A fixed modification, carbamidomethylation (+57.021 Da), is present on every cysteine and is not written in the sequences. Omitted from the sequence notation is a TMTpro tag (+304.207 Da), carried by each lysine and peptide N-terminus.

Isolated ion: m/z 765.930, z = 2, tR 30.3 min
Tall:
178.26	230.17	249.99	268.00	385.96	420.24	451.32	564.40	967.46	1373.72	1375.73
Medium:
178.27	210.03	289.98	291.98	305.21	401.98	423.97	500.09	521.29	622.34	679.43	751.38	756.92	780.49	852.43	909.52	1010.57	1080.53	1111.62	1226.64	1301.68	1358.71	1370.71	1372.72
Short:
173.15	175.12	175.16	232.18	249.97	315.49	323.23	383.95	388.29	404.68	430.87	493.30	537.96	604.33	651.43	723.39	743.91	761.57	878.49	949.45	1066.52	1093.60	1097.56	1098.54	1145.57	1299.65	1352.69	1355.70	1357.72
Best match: DTTETDLK
ID confidence: 0.99
Modified residues: only the fixed ones | Chemical formula: C53[13C]14H113N11[15N]4O24 | Calculated monoisotopic mass: 1529.8434 Da | Bond coverage: 7 of 7 | Protein: von Willebrand factor A domain-containing protein 8 (Vwa8, Q8CC88) | Organism: Mus musculus | Precursor neutral mass: 1529.845 Da
Peaks accounted for: 967.46 = b6, 564.40 = y2, 451.32 = y1, 420.24 = b1, 751.38 = b4, 1080.53 = b7, 1111.62 = y7, 679.43 = y3, 305.21 = cleaved tag, 780.49 = y4, 521.29 = b2, 622.34 = b3, 909.52 = y5, 852.43 = b5, 1010.57 = y6, 756.92 = prec-H2O++, 949.45 = b6-H2O, 723.39 = a4, 1093.60 = y7-H2O, 493.30 = a2, 604.33 = b3-H2O

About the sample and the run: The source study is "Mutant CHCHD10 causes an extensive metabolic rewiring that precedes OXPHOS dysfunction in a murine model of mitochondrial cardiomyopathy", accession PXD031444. The sample was sourced from Mus musculus. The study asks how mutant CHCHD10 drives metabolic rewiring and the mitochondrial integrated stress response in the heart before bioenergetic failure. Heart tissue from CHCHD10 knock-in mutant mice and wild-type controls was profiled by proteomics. Experimental condition: material: heart. Digestion was done with trypsin. For these measurements the instrument was Orbitrap Fusion Lumos and fragmentation was done by HCD.